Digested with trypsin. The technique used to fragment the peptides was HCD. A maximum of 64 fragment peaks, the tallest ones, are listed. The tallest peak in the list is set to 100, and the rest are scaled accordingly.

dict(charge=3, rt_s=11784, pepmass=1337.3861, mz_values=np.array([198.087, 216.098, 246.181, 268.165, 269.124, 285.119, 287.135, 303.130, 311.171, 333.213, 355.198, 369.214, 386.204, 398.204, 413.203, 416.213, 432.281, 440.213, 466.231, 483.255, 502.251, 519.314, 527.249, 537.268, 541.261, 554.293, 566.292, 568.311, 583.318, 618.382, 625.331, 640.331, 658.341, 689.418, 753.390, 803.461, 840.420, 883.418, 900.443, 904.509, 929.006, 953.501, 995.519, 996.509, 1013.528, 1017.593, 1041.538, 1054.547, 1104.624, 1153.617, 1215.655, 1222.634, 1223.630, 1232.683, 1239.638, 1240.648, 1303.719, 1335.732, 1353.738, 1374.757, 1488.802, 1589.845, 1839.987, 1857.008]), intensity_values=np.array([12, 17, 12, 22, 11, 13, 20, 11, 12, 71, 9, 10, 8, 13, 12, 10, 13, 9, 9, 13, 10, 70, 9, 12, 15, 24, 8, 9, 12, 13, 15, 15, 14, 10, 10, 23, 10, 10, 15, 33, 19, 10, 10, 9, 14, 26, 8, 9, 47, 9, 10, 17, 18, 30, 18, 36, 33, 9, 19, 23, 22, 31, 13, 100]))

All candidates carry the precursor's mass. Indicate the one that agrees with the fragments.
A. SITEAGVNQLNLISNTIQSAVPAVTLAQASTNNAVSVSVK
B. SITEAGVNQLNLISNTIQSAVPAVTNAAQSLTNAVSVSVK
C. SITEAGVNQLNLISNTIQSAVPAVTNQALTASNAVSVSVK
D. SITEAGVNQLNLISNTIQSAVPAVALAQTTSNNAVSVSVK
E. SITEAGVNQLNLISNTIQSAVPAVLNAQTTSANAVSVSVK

Best fit: B

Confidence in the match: 99%
Fragment annotation: 1857.01 [y19], 333.21 [y3], 519.31 [y5], 1104.62 [y11], 1240.65 [b12], 904.51 [y9], 1303.72 [y13], 1589.85 [y16], 1232.68 [y12], 1017.59 [y10], 554.29 [int PAVTNA], 1374.76 [y14], 803.46 [y8], 268.17 [int AVP], 1488.80 [y15], 287.14 [int QSA], 1353.74 [b13], 929.01 [y19(2+)], 1223.63 [b12-NH3], 216.10 [int NT], 1222.63 [b12-H2O], 541.26 [b6-H2O], 900.44 [b9], 640.33 [b7-H2O], 1013.53 [b10], 658.34 [b7], 285.12 [int SNT-H2O], 483.26 [int PAVTN], 1839.99 [y19-NH3], 432.28 [y4], 618.38 [y6], 198.09 [int NT-H2O], 413.20 [b4-H2O], 246.18 [y2], 303.13 [int SNT], 269.12 [int QSA-H2O], 1215.66 [y12-NH3], 369.21 [int PAVT], 689.42 [y7], 502.25 [b5], 995.52 [b10-H2O], 416.21 [int ISNT], 883.42 [b9-NH3], 1335.73 [b13-H2O], 355.20 [int SAVP], 386.20 [int QSAV]